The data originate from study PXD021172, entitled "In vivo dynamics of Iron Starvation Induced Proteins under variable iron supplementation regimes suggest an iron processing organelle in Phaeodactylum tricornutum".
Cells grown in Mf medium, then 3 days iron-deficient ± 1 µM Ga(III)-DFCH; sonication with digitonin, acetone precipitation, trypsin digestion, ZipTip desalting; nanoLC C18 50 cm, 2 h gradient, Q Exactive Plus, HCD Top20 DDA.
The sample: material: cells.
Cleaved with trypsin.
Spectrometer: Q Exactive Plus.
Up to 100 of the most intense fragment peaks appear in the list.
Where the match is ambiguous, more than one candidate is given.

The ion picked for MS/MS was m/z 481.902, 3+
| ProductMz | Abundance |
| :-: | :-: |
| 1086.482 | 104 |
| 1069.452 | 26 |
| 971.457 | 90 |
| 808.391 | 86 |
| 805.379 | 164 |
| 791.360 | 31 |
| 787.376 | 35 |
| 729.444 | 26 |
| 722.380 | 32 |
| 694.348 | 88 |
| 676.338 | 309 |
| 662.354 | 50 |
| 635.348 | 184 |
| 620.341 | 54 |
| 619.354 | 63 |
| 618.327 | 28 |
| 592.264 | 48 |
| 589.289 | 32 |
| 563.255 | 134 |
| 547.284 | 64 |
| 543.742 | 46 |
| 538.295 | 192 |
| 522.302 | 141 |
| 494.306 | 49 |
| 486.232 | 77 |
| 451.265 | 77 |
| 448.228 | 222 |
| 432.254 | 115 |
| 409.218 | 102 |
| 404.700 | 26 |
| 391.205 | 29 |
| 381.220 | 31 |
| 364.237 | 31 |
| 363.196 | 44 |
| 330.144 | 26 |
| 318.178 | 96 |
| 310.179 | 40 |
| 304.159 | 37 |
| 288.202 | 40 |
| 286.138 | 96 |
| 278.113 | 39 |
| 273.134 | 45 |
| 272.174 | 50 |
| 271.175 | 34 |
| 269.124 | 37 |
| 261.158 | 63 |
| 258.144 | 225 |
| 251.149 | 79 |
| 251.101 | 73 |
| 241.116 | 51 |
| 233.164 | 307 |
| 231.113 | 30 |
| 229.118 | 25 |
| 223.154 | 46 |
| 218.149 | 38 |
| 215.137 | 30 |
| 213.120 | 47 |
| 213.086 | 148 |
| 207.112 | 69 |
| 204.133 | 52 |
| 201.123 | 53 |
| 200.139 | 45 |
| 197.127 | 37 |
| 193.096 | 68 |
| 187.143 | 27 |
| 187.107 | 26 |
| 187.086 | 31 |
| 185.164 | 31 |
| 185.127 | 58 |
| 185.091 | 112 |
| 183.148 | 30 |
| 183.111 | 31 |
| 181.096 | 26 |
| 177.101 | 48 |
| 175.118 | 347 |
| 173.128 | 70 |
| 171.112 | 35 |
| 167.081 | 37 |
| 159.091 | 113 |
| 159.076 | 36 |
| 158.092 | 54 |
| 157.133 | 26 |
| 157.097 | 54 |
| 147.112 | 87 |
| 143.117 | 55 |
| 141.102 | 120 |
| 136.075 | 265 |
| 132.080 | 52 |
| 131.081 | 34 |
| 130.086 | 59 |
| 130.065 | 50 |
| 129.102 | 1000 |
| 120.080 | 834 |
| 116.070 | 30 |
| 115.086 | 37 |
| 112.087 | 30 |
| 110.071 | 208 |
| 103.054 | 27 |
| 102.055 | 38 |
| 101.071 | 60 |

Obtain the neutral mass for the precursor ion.
Using (m/z − 1.00728) × 3, the mass is 1442.684 Da.

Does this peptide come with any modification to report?
No modifications to list.

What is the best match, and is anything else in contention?
1. FLPDYNFDKER | almost certain, 99%

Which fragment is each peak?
{"120.080": "Imm-F", "175.118": "y1", "676.338": "y5-H2O", "233.164": "a2", "136.075": "Imm-Y", "432.254": "y3", "1086.482": "y8", "971.457": "y7", "694.348": "y5", "808.391": "y6", "486.232": "y7^2", "547.284": "y4", "261.158": "b2", "158.092": "y1-NH3", "592.264": "y9^2", "543.742": "y8^2", "102.055": "Imm-E", "304.159": "y2", "791.360": "y6-NH3", "112.087": "Imm-R-NH3", "1069.452": "y8-NH3", "404.700": "y6^2"}

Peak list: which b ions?
b2.